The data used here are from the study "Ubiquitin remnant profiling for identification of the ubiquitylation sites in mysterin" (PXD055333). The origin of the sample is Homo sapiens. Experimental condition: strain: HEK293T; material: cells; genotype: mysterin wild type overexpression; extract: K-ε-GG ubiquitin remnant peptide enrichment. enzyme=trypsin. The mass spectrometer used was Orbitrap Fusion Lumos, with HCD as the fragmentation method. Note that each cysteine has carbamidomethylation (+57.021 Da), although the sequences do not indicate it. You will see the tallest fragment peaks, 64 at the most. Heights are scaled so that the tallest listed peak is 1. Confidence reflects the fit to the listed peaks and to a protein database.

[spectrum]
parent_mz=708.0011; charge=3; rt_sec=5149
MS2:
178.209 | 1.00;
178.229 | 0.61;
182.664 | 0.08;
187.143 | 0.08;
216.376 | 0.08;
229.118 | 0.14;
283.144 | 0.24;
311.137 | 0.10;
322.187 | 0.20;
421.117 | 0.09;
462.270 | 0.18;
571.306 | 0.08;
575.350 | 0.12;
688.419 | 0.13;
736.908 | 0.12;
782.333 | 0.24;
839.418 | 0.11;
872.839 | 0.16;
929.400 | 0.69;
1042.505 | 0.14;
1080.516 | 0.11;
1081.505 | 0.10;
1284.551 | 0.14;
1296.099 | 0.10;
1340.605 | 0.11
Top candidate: YFGDK[+114.0429]IQNIFSEEDFR
Confidence: 90%
Also possible: none
Molecular formula: C96H136N24O31 | Calculated monoisotopic mass: 2120.9803 Da | Cleavages seen: 5 of 15
Peak assignments: y2+ at 322.187, y6+ at 782.333, y7+ at 929.400, b2+ at 311.137, b8+ at 1080.516, a2+ at 283.144